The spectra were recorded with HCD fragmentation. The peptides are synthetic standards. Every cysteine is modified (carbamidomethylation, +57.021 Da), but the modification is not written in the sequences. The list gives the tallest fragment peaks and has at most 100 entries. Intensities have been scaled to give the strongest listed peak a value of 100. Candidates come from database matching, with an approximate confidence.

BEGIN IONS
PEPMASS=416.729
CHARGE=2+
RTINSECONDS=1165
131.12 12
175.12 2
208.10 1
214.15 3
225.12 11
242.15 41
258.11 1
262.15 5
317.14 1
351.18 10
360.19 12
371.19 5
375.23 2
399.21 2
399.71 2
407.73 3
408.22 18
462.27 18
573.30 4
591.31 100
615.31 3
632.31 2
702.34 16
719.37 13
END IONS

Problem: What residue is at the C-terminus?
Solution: Residue: arginine (R).

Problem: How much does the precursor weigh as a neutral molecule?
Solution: M = (m/z − 1.00728) × 2 = 831.443 Da.

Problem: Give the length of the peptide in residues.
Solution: The peptide has 7 residues.

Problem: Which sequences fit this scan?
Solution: LQESLSR (0.99)

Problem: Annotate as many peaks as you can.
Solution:
y1 175.12
y2 262.15
y3 375.23
y4 462.27
y5 591.31
y6 719.37
y6++ 360.19
b2 242.15
b3 371.19
y5-H2O 573.30
y6-NH3 702.34
y6-H2O++ 351.18
b2-NH3 225.12
a2 214.15
prec-H2O++ 407.73
prec-NH3++ 408.22
int. QE 258.11

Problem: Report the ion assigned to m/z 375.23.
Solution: m/z 375.23 is due to y3, that is, the last 3 residues (LSR), charge 1+.

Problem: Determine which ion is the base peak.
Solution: Peak m/z 591.31 -> y5: the last 5 residues (ESLSR), charge 1+.

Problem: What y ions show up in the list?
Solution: y1, y2, y3, y4, y5 and y6.

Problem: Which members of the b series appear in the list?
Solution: b2 and b3.